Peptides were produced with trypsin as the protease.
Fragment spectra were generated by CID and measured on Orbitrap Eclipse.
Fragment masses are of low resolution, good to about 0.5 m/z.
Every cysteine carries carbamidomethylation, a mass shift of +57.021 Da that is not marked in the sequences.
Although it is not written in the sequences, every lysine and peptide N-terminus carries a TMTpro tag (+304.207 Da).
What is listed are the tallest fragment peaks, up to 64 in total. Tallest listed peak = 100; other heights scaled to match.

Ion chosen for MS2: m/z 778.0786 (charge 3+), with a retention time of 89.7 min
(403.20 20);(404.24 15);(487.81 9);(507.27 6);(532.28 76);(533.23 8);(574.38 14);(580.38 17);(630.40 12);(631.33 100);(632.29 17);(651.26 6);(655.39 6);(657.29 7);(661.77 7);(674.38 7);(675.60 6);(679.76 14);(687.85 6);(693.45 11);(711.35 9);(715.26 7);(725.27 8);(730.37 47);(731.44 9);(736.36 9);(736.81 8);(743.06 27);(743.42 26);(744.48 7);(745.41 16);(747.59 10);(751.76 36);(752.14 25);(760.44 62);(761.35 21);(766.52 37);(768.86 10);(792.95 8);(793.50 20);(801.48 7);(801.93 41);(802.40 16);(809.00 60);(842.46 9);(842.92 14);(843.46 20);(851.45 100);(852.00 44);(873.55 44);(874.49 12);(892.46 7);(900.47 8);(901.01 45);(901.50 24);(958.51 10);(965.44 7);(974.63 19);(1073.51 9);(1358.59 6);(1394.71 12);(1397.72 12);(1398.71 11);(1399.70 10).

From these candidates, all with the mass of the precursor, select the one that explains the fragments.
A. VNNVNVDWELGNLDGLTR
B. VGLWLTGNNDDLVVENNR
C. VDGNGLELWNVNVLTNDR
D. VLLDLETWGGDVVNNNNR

Option: B; peptide: VGLWLTGNNDDLVVENNR.

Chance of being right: 99%
Assigned peaks:
- b13++, 851.45
- y5, 631.33
- y4, 532.28
- b4, 760.44
- y6, 730.37
- b14++, 901.01
- b5, 873.55
- b12++, 801.93
- b4 isotope, 761.35
- y3, 403.20
- y7, 843.46
- b6, 974.63
- y5 isotope, 632.29
- b11++, 745.41
- b3, 574.38
- y12++, 679.76
- b5 isotope, 874.49
- b9++, 630.40
- y8, 958.51
- b6++, 487.81
- y9, 1073.51
- b13-H2O++, 842.46
- b11-H2O++, 736.36
- y6 isotope, 731.44
- y4 isotope, 533.23
- b12-H2O++, 792.95
- y12, 1358.59
- b10++, 687.85
- y11++, 651.26